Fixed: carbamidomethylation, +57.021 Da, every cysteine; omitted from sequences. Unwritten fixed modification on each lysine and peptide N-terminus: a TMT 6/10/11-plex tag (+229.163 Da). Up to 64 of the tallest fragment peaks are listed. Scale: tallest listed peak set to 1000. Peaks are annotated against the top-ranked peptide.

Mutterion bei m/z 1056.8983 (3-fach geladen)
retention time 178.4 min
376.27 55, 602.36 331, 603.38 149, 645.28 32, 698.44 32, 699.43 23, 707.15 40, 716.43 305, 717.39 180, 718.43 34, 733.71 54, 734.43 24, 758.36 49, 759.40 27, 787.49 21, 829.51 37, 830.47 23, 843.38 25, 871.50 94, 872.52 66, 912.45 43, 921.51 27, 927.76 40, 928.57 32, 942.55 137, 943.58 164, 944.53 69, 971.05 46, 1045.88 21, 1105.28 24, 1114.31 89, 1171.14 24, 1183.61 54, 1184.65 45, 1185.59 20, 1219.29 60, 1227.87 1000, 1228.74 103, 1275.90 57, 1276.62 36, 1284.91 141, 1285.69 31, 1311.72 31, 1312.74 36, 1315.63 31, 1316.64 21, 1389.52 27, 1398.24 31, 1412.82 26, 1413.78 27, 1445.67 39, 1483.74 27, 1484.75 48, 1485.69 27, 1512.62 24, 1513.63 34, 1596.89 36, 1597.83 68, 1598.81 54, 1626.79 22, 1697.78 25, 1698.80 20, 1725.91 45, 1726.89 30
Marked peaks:
- 376.27: y1 +K
- 602.36: y3 +PE
- 716.43: y4 +N
- 829.51: y5 +I
- 943.58: y6 +N
- 1315.63: y9 +DQE
- 843.38: y12²⁺ +LQE
- 1114.31: y17²⁺
- 645.28: b5
- 758.36: b6 +L
- 871.50: b7 +L
- 942.55: b8 +A
- 1311.72: b11 +LQQ
- 1412.82: b12 +T
- 1483.74: b13 +A
- 1596.89: b14 +L
- 603.38: y3 13C
- 717.39: y4 13C
- 759.40: b6 13C
- 830.47: y5 13C
- 872.52: b7 13C
- 944.53: y6 13C
- 1316.64: y9 13C
- 1413.78: b12 13C
Possible identities:
* EAGSALLALQQTALQEDQENINPEK	99%
PTMs: only the fixed ones | Precursor error: +0.5 ppm | Share of listed intensity explained: 44% | Bond coverage: 14 of 24 | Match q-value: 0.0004 | Protein: Cyclin-A2 (CCNA2, P20248) | Protein positions: 13-37 | Protein's organism: Homo sapiens | Residues whose order the peaks leave open: E1-A5, L9-Q11, Q15-E16, D17-E19, P23-E24

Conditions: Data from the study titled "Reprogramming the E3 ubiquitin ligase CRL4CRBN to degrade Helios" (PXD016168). Material from Homo sapiens was analysed. Enzymatic digestion was performed using trypsin. MS/MS on Orbitrap Fusion Lumos, fragmentation by CID. Fragment m/z values are accurate only to about 0.5.